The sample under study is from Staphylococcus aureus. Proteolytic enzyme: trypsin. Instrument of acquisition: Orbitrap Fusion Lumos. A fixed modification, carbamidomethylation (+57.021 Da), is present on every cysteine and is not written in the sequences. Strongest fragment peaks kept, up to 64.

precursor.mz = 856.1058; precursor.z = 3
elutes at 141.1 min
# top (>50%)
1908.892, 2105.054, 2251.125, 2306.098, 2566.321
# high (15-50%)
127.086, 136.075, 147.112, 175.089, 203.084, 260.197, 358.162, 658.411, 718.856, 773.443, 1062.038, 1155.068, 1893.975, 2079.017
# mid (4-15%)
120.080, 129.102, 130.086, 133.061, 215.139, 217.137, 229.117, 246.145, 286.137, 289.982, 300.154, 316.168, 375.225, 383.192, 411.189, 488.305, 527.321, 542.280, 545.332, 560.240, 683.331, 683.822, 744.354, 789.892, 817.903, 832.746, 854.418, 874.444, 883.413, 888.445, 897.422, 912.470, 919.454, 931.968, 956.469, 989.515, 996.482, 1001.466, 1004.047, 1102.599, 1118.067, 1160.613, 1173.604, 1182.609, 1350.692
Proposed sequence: unassigned